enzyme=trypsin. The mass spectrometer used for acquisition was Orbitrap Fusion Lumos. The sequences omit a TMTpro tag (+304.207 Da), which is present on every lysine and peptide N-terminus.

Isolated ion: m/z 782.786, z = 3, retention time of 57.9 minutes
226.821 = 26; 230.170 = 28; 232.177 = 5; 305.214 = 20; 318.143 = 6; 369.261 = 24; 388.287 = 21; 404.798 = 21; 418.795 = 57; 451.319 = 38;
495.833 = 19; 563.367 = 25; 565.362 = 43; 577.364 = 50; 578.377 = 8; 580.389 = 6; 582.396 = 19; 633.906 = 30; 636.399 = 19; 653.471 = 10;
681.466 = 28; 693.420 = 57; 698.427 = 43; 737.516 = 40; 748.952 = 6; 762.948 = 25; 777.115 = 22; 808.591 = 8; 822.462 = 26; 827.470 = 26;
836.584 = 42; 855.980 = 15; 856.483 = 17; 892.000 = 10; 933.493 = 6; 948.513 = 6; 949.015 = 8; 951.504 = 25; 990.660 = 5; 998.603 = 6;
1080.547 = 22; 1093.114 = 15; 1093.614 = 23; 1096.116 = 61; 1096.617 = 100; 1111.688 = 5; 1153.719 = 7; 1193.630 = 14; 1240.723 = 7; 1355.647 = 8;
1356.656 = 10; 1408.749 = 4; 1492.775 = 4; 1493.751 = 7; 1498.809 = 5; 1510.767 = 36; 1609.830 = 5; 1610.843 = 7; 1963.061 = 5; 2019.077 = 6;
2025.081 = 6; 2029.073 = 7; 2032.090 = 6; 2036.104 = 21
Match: KVPGYLEEEGANK (prob. 0.99)
Molecular formula: C87[13C]21H175N19[15N]6O31; Monoisotopic mass: 2345.3412 Da; Share of listed intensity explained: 60%; Order not fixed by the main ion series: P3-G4
Ions assigned: 305.214 [cleaved tag], 318.143 [internal PGY], 369.261 [b1^2+], 418.795 [b2^2+], 451.319 [y1], 495.833 [b4^2+], 565.362 [y2], 577.364 [b5^2+], 633.906 [b6^2+], 636.399 [y3], 693.420 [y4], 698.427 [b7^2+], 737.516 [b1], 762.948 [b8^2+], 777.115 [parent-NH3^3+], 808.591 [a2], 822.462 [y5], 827.470 [b9^2+], 836.584 [b2], 855.980 [b10^2+], 856.483 [b10^2+ 13C], 933.493 [y6-H2O], 948.513 [b12^2+], 949.015 [b12^2+ 13C], 951.504 [y6], 990.660 [b4], 1080.547 [y7], 1153.719 [b5], 1193.630 [y8], 1493.751 [y11-NH3], 1510.767 [y11], 1609.830 [y12], 1610.843 [y12 13C]